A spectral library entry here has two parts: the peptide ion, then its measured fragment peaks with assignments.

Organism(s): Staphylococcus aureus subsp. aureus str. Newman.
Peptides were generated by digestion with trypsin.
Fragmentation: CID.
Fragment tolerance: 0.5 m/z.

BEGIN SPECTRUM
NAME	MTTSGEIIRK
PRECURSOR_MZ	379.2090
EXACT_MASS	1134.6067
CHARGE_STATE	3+
Peak	MZ	Intensity	Annotation
1	147.12	11
2	159.12	28
3	160.13	35
4	187.02	60
5	205.10	41	a2
6	223.23	11
7	233.17	61	b2
8	251.23	17
9	265.16	80	y4++
10	278.22	12
11	286.25	17
12	303.24	12
13	312.36	11
14	329.55	15
15	335.54	10
16	342.77	11
17	351.24	14
18	357.28	54
19	358.61	42
20	359.38	15
21	361.09	43
22	361.94	20
23	363.25	137
24	364.19	10
25	365.07	12
26	366.59	20
27	367.33	359
28	370.23	119
29	372.54	12
30	373.36	15
31	389.29	11
32	398.08	12
33	401.62	35
34	404.36	10
35	416.41	22	y3
36	417.39	13
37	443.34	31
38	447.85	14
39	452.35	642	y8++
40	455.23	12
41	458.34	15
42	461.71	14
43	472.30	41
44	475.71	14
45	476.38	29
46	481.94	13
47	484.88	61
48	486.19	25
49	493.76	62
50	494.67	15
51	497.41	12
52	498.57	16
53	502.87	1000	y9++
54	506.33	19
55	507.87	257
56	516.63	13
57	529.53	16
58	538.20	18
59	557.39	13
60	571.43	150
61	575.42	14
62	605.31	12
63	611.60	29
64	619.51	11
END SPECTRUM
How sure: high

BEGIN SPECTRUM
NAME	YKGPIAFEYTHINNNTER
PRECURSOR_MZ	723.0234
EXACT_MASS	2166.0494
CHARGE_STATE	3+
Peak	MZ	Intensity	Annotation
1	247.08	20
2	292.16	44	b2
3	499.37	20	y8++
4	549.75	11
5	551.09	28
6	630.59	18
7	631.48	27	y10++
8	632.32	11
9	633.30	12
10	634.25	11
11	640.52	13
12	654.56	36	b11++
13	669.05	84	y17+++
14	679.22	12
15	688.34	29
16	689.08	15
17	695.91	12
18	697.09	26
19	702.05	22	b12-H2O++
20	702.87	12
21	705.15	20
22	706.02	33
23	711.45	102
24	714.52	15
25	747.39	93	y6
26	748.41	20	y6 M+1
27	769.61	71	y12++
28	770.37	11
29	804.88	33	y13++
30	805.54	31
31	860.51	43	y7
32	861.50	27
33	862.35	20
34	892.16	10
35	910.20	174	y15++
36	911.06	34
37	929.87	92	y16-NH3++ or y16-H2O++
38	930.70	50
39	938.70	1000	y16++
40	939.46	204
41	997.41	36	y8
42	998.55	16	y8 M+1
43	1002.89	13
44	1098.55	21	y9
45	1129.69	16
46	1170.70	13
47	1261.71	14
END SPECTRUM
How sure: high